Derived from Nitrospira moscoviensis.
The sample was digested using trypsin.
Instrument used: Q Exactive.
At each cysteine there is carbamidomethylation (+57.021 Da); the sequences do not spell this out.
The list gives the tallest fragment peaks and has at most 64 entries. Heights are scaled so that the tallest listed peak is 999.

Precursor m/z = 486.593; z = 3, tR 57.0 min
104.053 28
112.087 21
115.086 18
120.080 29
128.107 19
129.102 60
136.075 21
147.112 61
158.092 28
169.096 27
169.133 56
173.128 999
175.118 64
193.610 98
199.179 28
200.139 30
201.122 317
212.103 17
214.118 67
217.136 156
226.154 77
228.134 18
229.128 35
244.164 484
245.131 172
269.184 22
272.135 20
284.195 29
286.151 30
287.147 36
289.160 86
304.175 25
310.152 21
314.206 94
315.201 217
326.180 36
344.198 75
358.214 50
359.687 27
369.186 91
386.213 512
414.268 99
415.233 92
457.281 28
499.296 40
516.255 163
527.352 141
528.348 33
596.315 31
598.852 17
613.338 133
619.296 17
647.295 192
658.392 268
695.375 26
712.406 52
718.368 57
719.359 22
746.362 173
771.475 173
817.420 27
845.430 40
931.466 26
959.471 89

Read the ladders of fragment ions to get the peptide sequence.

Charge 3+ and m/z 486.593 put the neutral mass of the precursor at 1456.757 Da.

The y-ion series, read from the C-terminus, with a start of 19.018 (water plus a proton):
y1 175.118: +156.100 = R
y 289.160: +114.042 = perhaps N, or G + G
y 386.213: +97.053 = P
y 499.296: +113.083 = L/I
y 613.338: +114.042 = N
y 712.406: +99.068 = V
From: last y ion; to: whole peptide (MH+); difference: 745.36 = an unassigned stretch

The b-ion series, read from the N-terminus, with a start of 1.007 (one proton):
b2 304.175: +303.168 = perhaps F + R (order unknown)
b4 516.255: +212.080 = perhaps D + P (order unknown)
b5 647.295: +131.040 = M
b6 746.362: +99.067 = V
b7 845.430: +99.068 = V
b8 959.471: +114.041 = N

Reading, N- to C-terminus: {303.168}{212.080}MVVNLP{114.042}R (unresolved stretches are given as masses). Read L as L or I.

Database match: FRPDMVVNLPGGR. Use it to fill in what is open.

303.168 = FR (calculated 303.170)
212.080 = PD (calculated 212.080)
114.042 = GG (calculated 114.043)
Its calculated mass is 1456.761 Da, and the precursor gives 1456.757.

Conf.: 99%
Explained peaks: 104.053 (imm M), 112.087 (imm R-NH3), 120.080 (imm F), 158.092 (y1-NH3), 175.118 (y1), 193.610 (y4++), 212.103 (internal PGG), 272.135 (y3-NH3), 287.147 (b2-NH3), 289.160 (y3), 304.175 (b2), 369.186 (y4-NH3), 386.213 (y4), 499.296 (y5), 516.255 (b4), 596.315 (y6-NH3), 613.338 (y6), 619.296 (a5), 647.295 (b5), 695.375 (y7-NH3), 712.406 (y7), 718.368 (a6), 746.362 (b6), 845.430 (b7), 959.471 (b8)
Likely interfering peptide: SLIMIVAPK/2 at m/z 486.30, with 147.112 (y1), 201.122 (b2), 244.164 (y2), 314.206 (b3), 315.201 (y3), 414.268 (y4), 527.352 (y5), 658.392 (y6), 771.475 (y7)